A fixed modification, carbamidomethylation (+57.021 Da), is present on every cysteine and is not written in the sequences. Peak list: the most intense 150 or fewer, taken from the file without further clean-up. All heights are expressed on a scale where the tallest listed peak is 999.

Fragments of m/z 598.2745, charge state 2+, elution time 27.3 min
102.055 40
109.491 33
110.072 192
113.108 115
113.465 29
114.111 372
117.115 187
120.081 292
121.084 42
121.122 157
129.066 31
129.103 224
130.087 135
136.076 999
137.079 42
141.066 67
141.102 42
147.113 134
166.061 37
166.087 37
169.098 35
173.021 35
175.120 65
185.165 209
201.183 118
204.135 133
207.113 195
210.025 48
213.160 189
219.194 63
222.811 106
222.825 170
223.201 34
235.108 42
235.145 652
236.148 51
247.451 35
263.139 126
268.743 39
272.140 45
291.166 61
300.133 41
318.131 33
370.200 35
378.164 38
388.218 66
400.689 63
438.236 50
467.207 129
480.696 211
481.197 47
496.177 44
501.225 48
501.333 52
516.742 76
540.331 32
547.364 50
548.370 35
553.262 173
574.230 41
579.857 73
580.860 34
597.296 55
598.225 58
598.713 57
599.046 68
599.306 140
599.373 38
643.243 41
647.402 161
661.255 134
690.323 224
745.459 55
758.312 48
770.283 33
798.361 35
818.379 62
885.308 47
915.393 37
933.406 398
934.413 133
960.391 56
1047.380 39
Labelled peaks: [(147.113, "y_1+ +K"), (204.135, "y_2+ +G"), (291.166, "y_3+ +S"), (438.236, "y_4+ +F"), (553.262, "y_5+ +D"), (690.323, "y_6+ +H"), (818.379, "y_7+ +Q"), (933.406, "y_8+ +D"), (467.207, "y_8++"), (516.742, "y_9++ +V"), (263.139, "b_2+ +YV"), (378.164, "b_3+ +D"), (758.312, "b_6+ +QHD"), (129.103, "y_1-H2O+"), (130.087, "y_1-NH3+"), (400.689, "y_7-H2O++"), (915.393, "y_8-H2O+"), (235.145, "a_2+"), (207.113, "internal FS-CO"), (235.108, "internal FS"), (496.177, "internal DQHD"), (110.072, "imm. H"), (120.081, "imm. F"), (136.076, "imm. Y"), (121.084, "imm. F M+1"), (137.079, "imm. Y M+1"), (236.148, "a_2+ M+1"), (934.413, "y_8+ M+1")]
Top hit: YVDQHDFSGK
Estimated confidence: 99%
Other candidates: none
Error: +3.3 ppm | Explained intensity: 54% | Bonds covered: 9 of 9 | Protein match: Brefeldin A-inhibited guanine nucleotide-exchange protein 1 (ARFGEF1, Q9Y6D6) | Residues: 766-775 | Taxon: Homo sapiens | Order not fixed by the main ion series: none

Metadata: Organism(s): Homo sapiens. Experimental condition: material: kidney tissue; method: LC-MS/MS, Q Exactive HF. Ion dissociation was performed by HCD.